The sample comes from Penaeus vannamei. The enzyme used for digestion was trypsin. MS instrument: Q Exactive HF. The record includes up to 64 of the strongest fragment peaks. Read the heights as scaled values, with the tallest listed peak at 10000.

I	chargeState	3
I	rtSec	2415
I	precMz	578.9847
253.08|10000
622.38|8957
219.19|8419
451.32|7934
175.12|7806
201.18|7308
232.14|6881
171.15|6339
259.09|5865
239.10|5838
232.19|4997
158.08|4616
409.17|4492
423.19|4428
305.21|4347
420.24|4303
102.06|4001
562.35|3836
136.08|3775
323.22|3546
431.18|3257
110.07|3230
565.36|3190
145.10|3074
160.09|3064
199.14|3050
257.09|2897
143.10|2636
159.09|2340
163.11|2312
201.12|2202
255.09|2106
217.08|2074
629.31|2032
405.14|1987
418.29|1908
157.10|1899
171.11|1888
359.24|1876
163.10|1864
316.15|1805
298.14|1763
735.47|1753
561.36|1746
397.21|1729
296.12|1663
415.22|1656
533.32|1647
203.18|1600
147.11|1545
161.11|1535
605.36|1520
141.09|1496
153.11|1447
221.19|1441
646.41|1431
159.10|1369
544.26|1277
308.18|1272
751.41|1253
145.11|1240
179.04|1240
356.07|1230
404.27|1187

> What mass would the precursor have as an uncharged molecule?
Mass (neutral) 1733.932 Da, computed as (m/z − 1.00728) × 3.

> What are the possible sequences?
VVDTVDIEELGNK(itraq8), almost certain, 99%

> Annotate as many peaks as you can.
102.06  imm. E
171.15  a(2)
199.14  b(2)
397.21  b(4)-H2O
415.22  b(4)
451.32  y(1)
565.36  y(2)
605.36  y(3)-NH3
622.38  y(3)
629.31  b(6)
735.47  y(4)

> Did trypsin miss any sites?
Count: 0.